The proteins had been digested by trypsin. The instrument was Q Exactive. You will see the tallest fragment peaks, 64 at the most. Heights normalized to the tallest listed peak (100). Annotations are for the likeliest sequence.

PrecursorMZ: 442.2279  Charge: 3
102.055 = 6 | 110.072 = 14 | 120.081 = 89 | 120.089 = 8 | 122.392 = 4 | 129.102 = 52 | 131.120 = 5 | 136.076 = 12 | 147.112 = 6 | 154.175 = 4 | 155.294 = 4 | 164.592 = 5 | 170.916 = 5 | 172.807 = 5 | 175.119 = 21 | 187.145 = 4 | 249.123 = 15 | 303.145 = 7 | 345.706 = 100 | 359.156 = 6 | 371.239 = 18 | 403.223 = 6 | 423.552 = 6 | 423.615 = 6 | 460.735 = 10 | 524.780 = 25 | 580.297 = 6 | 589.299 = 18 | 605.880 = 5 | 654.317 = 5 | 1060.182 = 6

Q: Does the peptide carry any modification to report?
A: No modifications to list.

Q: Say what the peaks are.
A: y1+ +R 175.12, y3+ +PV 371.24, y5++ +YR 345.71, y6++ +D 403.22, y7++ +D 460.74, y8++ +K 524.78, y9++ +E 589.30, y9-H2O++ 580.30, a2+ 249.12, internal KDD 359.16, E immonium 102.06, F immonium 120.08, Y immonium 136.08

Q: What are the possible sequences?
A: FEKDDYRPVR (high, 99%)

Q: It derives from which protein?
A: NADH dehydrogenase [ubiquinone] iron-sulfur protein 6, mitochondrial-like (LOC103513427, A0A1S3D866), residues 41 to 50; it is shared, with other genes numbering 1.

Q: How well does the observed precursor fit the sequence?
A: Taking 442.2263 as the calculated m/z, the error equals +3.6 ppm.